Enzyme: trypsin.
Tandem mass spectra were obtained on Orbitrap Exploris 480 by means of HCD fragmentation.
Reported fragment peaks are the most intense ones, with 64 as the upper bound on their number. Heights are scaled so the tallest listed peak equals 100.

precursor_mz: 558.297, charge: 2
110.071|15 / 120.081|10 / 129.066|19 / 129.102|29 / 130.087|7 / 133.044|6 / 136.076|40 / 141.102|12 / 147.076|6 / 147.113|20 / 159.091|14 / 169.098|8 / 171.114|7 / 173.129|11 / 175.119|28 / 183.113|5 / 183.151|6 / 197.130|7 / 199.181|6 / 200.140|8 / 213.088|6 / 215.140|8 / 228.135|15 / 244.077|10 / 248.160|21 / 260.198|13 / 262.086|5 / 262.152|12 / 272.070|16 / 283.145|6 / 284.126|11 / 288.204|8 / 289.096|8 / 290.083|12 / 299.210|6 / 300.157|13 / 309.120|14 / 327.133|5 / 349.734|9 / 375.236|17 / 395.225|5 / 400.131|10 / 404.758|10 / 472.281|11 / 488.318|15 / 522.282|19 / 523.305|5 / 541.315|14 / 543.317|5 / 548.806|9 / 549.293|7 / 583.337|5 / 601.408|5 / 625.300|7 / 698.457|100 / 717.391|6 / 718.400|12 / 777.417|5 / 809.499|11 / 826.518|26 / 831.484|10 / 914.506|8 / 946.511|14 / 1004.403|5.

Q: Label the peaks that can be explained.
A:
m/z 175.119: y(1)
m/z 262.152: y(2)
m/z 375.236: y(3)
m/z 488.318: y(4)
m/z 601.408: y(5)
m/z 698.457: y(6)
m/z 349.734: y(6)++
m/z 826.518: y(7)
m/z 290.083: b(2)
m/z 809.499: y(7)-NH3
m/z 404.758: y(7)-H2O++
m/z 272.070: b(2)-H2O
m/z 400.131: b(3)-H2O
m/z 262.086: a(2)
m/z 549.293: parent-H2O++
m/z 133.044: imm. C(cam)

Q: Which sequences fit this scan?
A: EC(cam)QPLLLSR
Conf.: 99%

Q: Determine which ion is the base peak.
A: m/z: 698.457 | Ion: y(6) | Description: the last 6 residues (PLLLSR), charge 1+